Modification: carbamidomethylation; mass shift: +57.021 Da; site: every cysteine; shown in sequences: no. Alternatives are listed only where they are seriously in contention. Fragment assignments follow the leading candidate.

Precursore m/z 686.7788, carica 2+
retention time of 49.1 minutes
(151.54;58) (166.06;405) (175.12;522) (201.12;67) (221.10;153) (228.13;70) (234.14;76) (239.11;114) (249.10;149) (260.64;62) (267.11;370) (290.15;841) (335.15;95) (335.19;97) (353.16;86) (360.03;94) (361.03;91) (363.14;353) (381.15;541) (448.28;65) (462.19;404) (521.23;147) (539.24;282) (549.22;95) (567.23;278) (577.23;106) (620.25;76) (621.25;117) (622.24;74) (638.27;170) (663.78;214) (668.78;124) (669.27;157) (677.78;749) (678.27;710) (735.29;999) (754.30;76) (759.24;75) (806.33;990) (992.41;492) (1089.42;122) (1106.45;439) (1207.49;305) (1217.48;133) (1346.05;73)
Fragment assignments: y1 = 175.12, y2 = 290.15, y4 = 462.19, y5 = 577.23, y6 = 678.27, y7 = 735.29, y8 = 806.33, y9 = 992.41, y10 = 1106.45, y11 = 1207.49, b1 = 166.06, b2 = 267.11, b3 = 381.15, b4 = 567.23, b5 = 638.27, y10-NH3 = 1089.42, b2-H2O = 249.10, b3-H2O = 363.14, b4-H2O = 549.22, b5-H2O = 620.25, b5-NH3 = 621.25, a2 = 239.11, a3 = 353.16, a4 = 539.24, precursor-H2O 2+ = 677.78
ID: [Formyl]-HTNWAGTDGDDR
Chance of being right: 90%
Molecular formula: C55H77N19O23; Calculated mass: 1371.5440 Da; Mass error: -0.7 ppm; Bond coverage: 10 of 11; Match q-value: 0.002; Source protein: Porin (aq_1862, O67714); Organism: Aquifex aeolicus; Order not fixed by the main ion series: G9-D10

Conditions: Source organism: Aquifex aeolicus. Experimental condition: strain: VF5; material: cells; medium: SME mineral medium with thiosulfate under H2/CO2; time: late exponential phase; extract: total protein extract (5% SDS), S-Trap digestion. The peptides result from digestion with trypsin. Fragmentation by HCD; spectra measured on Q Exactive.